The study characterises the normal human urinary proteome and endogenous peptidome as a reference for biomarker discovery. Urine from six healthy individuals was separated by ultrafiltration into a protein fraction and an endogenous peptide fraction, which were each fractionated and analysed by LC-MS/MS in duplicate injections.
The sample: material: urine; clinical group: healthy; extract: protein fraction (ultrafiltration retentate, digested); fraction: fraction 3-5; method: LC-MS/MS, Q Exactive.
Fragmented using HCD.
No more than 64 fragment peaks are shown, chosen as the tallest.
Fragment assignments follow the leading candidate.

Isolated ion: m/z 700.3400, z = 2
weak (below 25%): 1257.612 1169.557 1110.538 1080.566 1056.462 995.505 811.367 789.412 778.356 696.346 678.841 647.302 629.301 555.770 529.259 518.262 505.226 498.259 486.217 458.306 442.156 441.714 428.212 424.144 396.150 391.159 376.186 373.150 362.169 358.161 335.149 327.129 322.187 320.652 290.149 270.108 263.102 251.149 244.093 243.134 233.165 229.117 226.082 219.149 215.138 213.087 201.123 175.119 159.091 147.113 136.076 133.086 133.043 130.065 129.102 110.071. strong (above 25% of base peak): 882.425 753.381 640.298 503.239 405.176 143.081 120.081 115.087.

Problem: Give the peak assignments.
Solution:
503.239 → y4
120.081 → imm. F
640.298 → y5
143.081 → b1
753.381 → y6
115.087 → a1
405.176 → b3
882.425 → y7
175.119 → y1
1110.538 → y9
110.071 → imm. H
995.505 → y8
505.226 → FDLE internal
518.262 → b4
498.259 → y8++
320.652 → y5++
629.301 → y10++
647.302 → b5
243.134 → LE internal
290.149 → b2
486.217 → y4-NH3
263.102 → FD internal
376.186 → FDL internal
251.149 → LH internal
215.138 → LE-CO internal
201.123 → DL-CO internal
358.161 → DLE internal
1257.612 → y10
229.117 → DL internal
335.149 → y2
555.770 → y9++
441.714 → y7++
133.043 → imm. C(cam)

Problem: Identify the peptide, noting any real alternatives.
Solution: [Carbamyl]-VFDLELHPAC[Carbamidomethyl]R
Probability: 99%

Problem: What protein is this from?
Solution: Procollagen C-endopeptidase enhancer 1 (PCOLCE, Q15113), residues 81 to 91.

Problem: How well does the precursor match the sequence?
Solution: Since the calculated m/z is 700.3430, the error works out to -4.3 ppm.

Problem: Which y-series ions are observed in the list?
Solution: y1, y2, y4, y5, y6, y7, y8, y9 and y10.